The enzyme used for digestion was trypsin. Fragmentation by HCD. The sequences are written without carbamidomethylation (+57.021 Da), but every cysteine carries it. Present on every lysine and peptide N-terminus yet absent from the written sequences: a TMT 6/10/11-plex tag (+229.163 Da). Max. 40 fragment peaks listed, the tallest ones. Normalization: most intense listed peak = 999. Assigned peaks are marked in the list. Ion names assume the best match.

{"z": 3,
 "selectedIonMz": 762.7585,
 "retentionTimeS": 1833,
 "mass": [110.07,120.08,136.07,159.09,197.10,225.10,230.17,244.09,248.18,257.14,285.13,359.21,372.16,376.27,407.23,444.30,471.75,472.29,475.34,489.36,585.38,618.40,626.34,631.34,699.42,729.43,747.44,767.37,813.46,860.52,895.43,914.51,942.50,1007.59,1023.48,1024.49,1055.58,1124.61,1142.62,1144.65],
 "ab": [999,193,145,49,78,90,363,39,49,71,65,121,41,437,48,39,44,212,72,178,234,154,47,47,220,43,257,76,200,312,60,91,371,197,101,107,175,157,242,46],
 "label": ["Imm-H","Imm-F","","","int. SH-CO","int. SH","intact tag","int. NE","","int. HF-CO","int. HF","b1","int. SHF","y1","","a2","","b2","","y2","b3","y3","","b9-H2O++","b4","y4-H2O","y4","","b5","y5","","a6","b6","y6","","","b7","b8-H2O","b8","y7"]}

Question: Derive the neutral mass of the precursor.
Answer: (m/z − 1.00728) × 3 = 2285.254 Da.

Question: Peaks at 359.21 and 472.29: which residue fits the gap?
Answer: Delta = 113.08; match: leucine or isoleucine (L/I) (residue mass 113.08).

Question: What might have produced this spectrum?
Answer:
  ELINNELSHFLEEIK, probability 0.99